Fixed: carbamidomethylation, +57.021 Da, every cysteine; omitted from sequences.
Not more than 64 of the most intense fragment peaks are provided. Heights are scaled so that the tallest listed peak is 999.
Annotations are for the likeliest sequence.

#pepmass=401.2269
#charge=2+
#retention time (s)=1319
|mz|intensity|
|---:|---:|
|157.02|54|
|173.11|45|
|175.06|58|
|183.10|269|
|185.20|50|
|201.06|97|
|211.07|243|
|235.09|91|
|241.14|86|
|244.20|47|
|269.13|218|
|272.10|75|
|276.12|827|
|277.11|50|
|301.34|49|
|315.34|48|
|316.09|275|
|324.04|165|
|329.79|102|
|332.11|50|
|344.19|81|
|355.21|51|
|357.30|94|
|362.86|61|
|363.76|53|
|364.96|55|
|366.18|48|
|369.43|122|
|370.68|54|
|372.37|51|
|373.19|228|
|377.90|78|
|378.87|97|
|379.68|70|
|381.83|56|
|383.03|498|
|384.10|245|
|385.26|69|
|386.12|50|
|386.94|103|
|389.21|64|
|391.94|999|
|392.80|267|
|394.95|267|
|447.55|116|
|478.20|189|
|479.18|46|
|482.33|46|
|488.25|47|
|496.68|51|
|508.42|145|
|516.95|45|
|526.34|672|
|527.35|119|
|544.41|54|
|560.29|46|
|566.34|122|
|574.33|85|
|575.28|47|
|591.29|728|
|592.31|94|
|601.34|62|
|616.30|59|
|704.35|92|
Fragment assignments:
y1	175.06
y2	276.12
y4	478.20
y5	591.29
y6	704.35
b2	211.07
b5	526.34
y3-H2O	373.19
a2	183.10
p-H2O²⁺	391.94
y4+i	479.18
b5+i	527.35
y5+i	592.31
Ranking:
* PLLSDTR [almost certain]
Modifications: none | Monoisotopic mass: 800.4392 Da | Precursor mass error: +0.0 ppm | Share of listed intensity explained: 48% | Bonds covered: 5 of 6 | Residues the ladder does not order: S4-D5

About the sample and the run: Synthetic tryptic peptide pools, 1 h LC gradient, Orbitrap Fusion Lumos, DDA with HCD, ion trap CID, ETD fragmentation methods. Sample conditions: run type: standard; material: synthetic tryptic peptide pool. Fragmentation technique: CID. Fragment m/z values are accurate only to about 0.5. No biological sample was used; the peptides were synthesised.